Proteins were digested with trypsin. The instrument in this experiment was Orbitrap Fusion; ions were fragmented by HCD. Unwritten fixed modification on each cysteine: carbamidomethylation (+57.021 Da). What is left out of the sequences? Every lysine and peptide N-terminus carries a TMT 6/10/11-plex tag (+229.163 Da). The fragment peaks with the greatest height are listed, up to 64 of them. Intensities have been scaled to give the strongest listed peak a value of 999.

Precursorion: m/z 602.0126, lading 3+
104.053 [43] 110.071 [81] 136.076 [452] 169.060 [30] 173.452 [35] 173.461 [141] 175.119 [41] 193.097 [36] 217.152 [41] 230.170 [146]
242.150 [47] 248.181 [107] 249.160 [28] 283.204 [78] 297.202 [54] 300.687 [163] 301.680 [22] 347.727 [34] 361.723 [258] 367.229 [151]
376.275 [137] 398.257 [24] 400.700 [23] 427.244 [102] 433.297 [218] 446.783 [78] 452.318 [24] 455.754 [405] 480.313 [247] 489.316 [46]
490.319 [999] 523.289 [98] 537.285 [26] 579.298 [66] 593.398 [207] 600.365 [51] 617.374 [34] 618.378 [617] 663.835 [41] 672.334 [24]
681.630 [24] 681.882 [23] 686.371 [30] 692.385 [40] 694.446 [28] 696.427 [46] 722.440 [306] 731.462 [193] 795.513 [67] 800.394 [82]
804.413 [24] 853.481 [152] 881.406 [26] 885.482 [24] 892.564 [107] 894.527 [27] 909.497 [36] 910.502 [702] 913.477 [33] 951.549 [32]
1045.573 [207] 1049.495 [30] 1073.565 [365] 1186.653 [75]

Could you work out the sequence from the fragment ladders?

Precursor (3+) at m/z 602.0126: neutral mass 1803.016 Da.

Start at 19.018 (water plus a proton) and follow the y series from the C-terminus:
y1 376.275: +357.257 = K(+229.16)
y2 433.297: +57.022 = G
y3 490.319: +57.022 = G
y4 618.378: +128.059 = Q
y5 731.462: +113.084 = L/I
y6 894.527: +163.065 = Y
y7 951.549: +57.022 = G
Going from the last y ion to the whole peptide (MH+): 852.47 = an unassigned stretch

For the b series, read from the N-terminus and start from a proton (1.007):
b1 367.229: +366.222 = H with the terminal +229.16
b2 480.313: +113.084 = L/I
b3 593.398: +113.085 = L/I
b4 722.440: +129.042 = E
b5 853.481: +131.041 = M
b6 910.502: +57.021 = G
b7 1073.565: +163.063 = Y
b8 1186.653: +113.088 = L/I

Record: peptide HLIEMGYLQGGK, matched; mass 1803.012 Da, calculated. The steps do not tell L from I, so the letters chosen there are not shown by the ladders.

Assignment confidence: 99%
Peak annotations: y(1) 376.275, y(2) 433.297, y(2)++ 217.152, y(3) 490.319, y(4) 618.378, y(5) 731.462, y(6) 894.527, y(7) 951.549, b(1) 367.229, b(2) 480.313, b(3) 593.398, b(3)++ 297.202, b(4) 722.440, b(4)++ 361.723, b(5) 853.481, b(5)++ 427.244, b(6) 910.502, b(6)++ 455.754, b(7) 1073.565, b(7)++ 537.285, b(8) 1186.653, b(10)++ 686.371, y(4)-H2O 600.365, a(2) 452.318, a(4) 694.446, a(7) 1045.573, int. LQ 242.150, imm(M) 104.053, imm(H) 110.071, imm(Y) 136.076, intact tag 230.170